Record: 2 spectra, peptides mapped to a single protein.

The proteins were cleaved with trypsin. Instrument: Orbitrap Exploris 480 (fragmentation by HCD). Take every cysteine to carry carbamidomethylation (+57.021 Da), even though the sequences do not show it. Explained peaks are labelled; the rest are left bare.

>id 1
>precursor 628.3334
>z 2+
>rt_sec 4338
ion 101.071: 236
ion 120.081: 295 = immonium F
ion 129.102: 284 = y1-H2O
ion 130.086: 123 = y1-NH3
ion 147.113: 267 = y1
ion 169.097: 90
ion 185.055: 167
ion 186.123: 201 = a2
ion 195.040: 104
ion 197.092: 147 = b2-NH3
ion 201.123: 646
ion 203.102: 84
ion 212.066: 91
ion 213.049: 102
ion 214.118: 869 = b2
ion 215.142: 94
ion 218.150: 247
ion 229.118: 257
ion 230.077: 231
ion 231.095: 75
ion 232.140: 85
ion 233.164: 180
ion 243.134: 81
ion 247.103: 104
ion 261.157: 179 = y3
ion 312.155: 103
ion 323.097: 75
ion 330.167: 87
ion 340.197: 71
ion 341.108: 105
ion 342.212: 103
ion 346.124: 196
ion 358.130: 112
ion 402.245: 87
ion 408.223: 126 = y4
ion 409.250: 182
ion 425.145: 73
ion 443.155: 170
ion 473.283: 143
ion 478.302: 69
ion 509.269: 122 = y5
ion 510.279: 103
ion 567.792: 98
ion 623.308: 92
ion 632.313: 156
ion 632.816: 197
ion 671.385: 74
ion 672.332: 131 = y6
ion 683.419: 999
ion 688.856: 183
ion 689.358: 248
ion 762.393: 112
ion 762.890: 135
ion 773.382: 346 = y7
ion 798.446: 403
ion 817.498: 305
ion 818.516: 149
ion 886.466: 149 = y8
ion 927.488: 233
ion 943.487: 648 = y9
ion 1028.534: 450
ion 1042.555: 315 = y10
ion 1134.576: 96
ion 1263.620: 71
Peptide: VNVGLTYTFGGK [90%]

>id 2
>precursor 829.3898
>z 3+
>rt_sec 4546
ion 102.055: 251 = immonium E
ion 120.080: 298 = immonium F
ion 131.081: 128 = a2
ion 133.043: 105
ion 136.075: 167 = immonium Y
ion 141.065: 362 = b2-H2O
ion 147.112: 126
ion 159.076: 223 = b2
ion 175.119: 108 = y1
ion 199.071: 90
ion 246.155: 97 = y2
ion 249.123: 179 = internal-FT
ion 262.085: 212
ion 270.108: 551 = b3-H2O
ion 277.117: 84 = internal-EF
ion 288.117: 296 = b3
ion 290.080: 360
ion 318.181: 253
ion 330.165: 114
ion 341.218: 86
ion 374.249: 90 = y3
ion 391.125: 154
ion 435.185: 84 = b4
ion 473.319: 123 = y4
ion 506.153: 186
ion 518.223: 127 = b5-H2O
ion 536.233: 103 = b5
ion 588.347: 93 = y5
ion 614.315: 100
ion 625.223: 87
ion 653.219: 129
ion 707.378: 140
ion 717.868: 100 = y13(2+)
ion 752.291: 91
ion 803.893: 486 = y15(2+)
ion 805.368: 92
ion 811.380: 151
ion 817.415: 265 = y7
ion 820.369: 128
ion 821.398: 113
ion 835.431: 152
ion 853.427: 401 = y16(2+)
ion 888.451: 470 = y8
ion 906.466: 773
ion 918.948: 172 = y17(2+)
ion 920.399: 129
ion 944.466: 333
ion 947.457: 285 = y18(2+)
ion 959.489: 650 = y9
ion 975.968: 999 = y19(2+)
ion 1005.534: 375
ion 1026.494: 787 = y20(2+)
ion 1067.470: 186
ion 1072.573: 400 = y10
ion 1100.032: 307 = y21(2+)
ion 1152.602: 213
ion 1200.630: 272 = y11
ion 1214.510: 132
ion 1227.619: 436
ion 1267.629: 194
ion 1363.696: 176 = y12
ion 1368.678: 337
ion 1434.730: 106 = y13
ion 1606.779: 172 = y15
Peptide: GTEFTGGMVGDAYQLAANDDVKAR [99%]
Probably co-isolated: CETDFVAQNADFIK, 2+, precursor 829.38. Ions: y1 147.112, b2 290.080, b3 391.125, b4 506.153, b5 653.219, b6 752.291, y7 835.431, y8 906.466, y9 1005.534, y10 1152.602, y11 1267.629, y12 1368.678

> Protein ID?
OmpA family protein (DWX27_06550, A0A3E4I2T6, Bacteroides intestinalis).

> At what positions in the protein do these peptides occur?
GTEFTGGMVGDAYQLAANDDVKAR (147-170), VNVGLTYTFGGK (217-228).

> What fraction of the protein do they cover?
36 of the 385 residues, or 9%.